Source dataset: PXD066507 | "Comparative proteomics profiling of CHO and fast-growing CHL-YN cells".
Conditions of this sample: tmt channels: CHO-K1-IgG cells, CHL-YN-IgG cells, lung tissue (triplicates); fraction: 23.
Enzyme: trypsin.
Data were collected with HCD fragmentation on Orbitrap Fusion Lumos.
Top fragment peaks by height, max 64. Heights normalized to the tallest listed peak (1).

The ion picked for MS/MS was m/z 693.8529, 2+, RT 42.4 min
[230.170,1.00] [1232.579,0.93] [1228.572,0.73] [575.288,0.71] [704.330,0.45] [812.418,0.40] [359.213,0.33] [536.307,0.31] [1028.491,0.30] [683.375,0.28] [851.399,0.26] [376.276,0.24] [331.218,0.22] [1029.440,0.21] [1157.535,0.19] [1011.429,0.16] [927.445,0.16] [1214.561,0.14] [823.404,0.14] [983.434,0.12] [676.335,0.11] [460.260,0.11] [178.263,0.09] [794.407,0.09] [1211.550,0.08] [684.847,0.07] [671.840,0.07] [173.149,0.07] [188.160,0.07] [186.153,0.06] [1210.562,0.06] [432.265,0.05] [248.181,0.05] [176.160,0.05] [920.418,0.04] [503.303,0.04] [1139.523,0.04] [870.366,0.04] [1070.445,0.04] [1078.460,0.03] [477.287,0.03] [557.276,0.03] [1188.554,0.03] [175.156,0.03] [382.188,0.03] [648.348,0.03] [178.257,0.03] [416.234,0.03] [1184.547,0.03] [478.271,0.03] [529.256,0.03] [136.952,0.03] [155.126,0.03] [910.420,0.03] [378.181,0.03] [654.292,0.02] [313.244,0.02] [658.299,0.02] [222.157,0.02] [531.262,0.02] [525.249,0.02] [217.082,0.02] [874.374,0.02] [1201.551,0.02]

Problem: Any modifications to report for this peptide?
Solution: Yes, the peptide carries a TMT 6/10/11-plex tag on the N-terminus, carbamidomethylation on C6 and a TMT 6/10/11-plex tag on K7.

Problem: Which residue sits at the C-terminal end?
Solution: K, that is, lysine.

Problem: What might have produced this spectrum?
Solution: [TMT6plex]-ETDEFC[Carbamidomethyl]K[TMT6plex]
P(correct): 99%

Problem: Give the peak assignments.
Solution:
| m/z | ion |
|---|---|
| 217.082 | int(TD) |
| 230.170 | tag ion |
| 331.218 | a1 |
| 359.213 | b1 |
| 376.276 | y1 |
| 432.265 | a2 |
| 460.260 | b2 |
| 536.307 | y2 |
| 557.276 | b3-H2O |
| 575.288 | b3 |
| 676.335 | a4 |
| 683.375 | y3 |
| 684.847 | precursor-H2O++ |
| 704.330 | b4 |
| 794.407 | y4-H2O |
| 812.418 | y4 |
| 823.404 | a5 |
| 851.399 | b5 |
| 910.420 | y5-NH3 |
| 927.445 | y5 |
| 983.434 | a6 |
| 1011.429 | b6 |
| 1028.491 | y6 |

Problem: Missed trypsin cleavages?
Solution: No missed cleavages.

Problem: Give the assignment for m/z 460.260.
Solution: The identity of the m/z 460.260 peak is b2: the first 2 residues (ET), charge 1+.

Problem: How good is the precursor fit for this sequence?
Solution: Error in ppm: +0.7 (calculated m/z 693.8524).

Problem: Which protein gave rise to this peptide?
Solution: Sorbitol dehydrogenase (Sord, G3H0S4), residues 101 to 107; number of other genes with the same peptide: 1.